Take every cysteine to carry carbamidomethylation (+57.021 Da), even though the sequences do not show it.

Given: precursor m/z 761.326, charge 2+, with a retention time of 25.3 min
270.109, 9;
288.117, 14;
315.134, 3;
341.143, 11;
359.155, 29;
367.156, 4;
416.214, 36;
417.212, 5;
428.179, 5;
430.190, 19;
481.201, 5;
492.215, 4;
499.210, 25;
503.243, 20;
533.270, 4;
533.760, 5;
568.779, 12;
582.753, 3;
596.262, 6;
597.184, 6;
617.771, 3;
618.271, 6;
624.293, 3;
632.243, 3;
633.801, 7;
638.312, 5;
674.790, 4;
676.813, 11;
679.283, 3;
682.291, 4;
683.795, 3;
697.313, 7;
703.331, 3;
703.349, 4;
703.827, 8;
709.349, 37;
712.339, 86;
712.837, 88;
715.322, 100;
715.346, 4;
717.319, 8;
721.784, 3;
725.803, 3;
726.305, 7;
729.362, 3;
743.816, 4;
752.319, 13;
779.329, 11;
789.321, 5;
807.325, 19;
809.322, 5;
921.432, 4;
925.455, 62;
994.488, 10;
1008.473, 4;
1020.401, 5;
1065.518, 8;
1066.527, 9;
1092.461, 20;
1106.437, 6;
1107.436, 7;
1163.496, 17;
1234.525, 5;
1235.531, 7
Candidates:
#1 ASEAAS(ph)PLPDSPGDK, 0.99
Elemental formula: C60H97N16O28P; Calculated mass: 1520.6396 Da; Bonds covered: 10 of 14; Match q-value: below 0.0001; Protein's organism: Homo sapiens; Measured neutral mass: 1520.637 Da; Order not fixed by the main ion series: P7-L8, P12-K15
Fragment matches:
  270.109 b3-H2O
  288.117 b3
  341.143 b4-H2O
  359.155 b4
  416.214 y4
  430.190 b5
  499.210 b6-H3PO4
  503.243 y5
  533.270 y11-H3PO4++
  568.779 y12-H3PO4++
  596.262 b7-H3PO4
  597.184 b6
  617.771 y12++
  618.271 y6
  676.813 y14-H3PO4++
  682.291 y13++
  697.313 y7-H2O
  709.349 b8-H3PO4
  712.339 parent-H3PO4++
  712.837 parent-H3PO4++ 13C
  715.322 y7
  725.803 y14++
  752.319 parent-H2O++
  779.329 a8
  789.321 b8-H2O
  807.325 b8
  921.432 b10-H3PO4
  925.455 y9
  994.488 y10-H3PO4
  1008.473 b11-H3PO4
  1065.518 y11-H3PO4
  1066.527 y11-H3PO4 13C
  1092.461 y10
  1106.437 b11
  1107.436 b11 13C
  1163.496 y11
  1234.525 y12
  1235.531 y12 13C

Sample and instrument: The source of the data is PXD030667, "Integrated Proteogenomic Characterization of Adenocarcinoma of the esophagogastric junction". The analysed material came from Homo sapiens. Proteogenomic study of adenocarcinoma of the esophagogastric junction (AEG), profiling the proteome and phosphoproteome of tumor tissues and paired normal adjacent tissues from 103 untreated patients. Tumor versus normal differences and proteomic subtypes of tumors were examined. Enzymatic digestion was performed using trypsin. The instrument used was autoflex.